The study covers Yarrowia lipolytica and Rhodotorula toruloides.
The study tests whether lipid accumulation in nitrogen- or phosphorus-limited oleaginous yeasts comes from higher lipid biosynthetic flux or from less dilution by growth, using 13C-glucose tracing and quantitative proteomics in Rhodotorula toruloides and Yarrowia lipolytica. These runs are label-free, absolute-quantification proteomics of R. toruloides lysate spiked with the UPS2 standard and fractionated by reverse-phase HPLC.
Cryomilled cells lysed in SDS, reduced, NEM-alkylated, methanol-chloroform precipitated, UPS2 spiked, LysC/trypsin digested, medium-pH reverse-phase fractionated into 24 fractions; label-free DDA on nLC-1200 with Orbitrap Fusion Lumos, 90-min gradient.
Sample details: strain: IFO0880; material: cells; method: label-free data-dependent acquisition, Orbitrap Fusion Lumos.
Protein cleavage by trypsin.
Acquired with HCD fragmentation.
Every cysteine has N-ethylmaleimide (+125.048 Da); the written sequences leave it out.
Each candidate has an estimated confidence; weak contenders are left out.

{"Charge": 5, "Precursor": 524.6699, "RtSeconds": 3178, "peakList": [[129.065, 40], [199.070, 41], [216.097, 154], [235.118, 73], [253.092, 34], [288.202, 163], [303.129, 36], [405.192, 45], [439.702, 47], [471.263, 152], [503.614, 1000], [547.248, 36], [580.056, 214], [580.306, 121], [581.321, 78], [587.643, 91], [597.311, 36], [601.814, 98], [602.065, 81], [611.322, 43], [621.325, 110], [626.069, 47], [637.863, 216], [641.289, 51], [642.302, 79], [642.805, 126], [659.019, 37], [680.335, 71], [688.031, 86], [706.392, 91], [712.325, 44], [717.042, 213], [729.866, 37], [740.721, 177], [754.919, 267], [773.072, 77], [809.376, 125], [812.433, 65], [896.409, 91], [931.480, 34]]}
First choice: TNSPASSLTHDPHLNIRPYTEIR
Confidence in the match: 99%
Also possible: -
Modifications: none | Elemental formula: C113H179N35O37 | Precursor mass error: -2.7 ppm | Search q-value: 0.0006 | Organism: Rhodotorula toruloides | Precursor neutral mass: 2618.313 Da | Residues the ladder does not order: T1-N2, N15-E21, I22-R23
Interpreted peaks:
y2	288.20
y9^2	581.32
y10^2	637.86
y11^2	706.39
y11^3	471.26
y12^2	754.92
y12^3	503.61
y13^2	812.43
y14^3	587.64
y15^2	931.48
y15^3	621.33
y16^3	659.02
y17^3	688.03
y18^3	717.04
y19^3	740.72
y20^3	773.07
b2	216.10
b3	303.13
b2-17	199.07
b11-18^2	547.25
internal-PH	235.12
internal-HD	253.09